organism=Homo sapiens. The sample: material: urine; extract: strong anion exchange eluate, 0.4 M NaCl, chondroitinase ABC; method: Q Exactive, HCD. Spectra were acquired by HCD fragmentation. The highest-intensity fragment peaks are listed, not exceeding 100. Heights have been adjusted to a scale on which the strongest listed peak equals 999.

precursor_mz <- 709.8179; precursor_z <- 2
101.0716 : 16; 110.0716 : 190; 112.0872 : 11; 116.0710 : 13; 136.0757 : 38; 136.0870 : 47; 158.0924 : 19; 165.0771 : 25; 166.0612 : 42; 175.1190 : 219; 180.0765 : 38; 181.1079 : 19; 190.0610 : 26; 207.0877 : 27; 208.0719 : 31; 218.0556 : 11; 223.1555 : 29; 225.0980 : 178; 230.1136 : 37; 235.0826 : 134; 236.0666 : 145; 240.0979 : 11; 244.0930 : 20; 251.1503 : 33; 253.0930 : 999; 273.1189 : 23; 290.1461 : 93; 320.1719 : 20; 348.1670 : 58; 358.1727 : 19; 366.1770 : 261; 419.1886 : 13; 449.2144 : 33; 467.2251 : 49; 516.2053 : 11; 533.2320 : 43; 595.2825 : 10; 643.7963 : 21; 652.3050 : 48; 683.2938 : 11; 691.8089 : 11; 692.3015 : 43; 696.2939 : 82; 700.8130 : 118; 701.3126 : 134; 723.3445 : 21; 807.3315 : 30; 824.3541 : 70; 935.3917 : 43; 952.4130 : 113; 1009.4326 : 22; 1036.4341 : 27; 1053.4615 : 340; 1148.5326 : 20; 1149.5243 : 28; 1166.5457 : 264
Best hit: DHLTQQYNEDR - high
Modifications: none
Elemental formula: C58H87N19O23
Calculated mass: 1417.6222 Da
Mass error: -0.7 ppm
Intensity explained: 88%
Cleavages seen: 10 of 10
Organism: Homo sapiens
Neutral mass: 1417.621 Da
Residues the ladder does not order: none
Fragment ions: b2 at 253.09 | y8 at 1053.46 | y9 at 1166.55 | b3 at 366.18 | y1 at 175.12 | imm H at 110.07 | a2 at 225.10 | precursor-H2O(2+)+i at 701.31 | b2-H2O at 235.08 | precursor-H2O(2+) at 700.81 | y7 at 952.41 | y2 at 290.15 | y5 at 696.29 | y6 at 824.35 | b3-H2O at 348.17 | b4 at 467.23 | y10(2+) at 652.31 | y4 at 533.23 | y7-NH3 at 935.39 | imm Y at 136.08 | TQ internal at 230.11 | HL internal at 251.15 | b4-H2O at 449.21 | y6-NH3 at 807.33 | HL-CO internal at 223.16 | y9-NH3 at 1149.52 | y8-NH3 at 1036.43 | y2-NH3 at 273.12 | y10-NH3(2+) at 643.80 | b6 at 723.34 | y9-H2O at 1148.53 | NE internal at 244.09 | y1-NH3 at 158.09 | TQQ internal at 358.17 | imm Q at 101.07 | y3 at 419.19 | imm R-NH3 at 112.09 | y4-NH3 at 516.21 | b5 at 595.28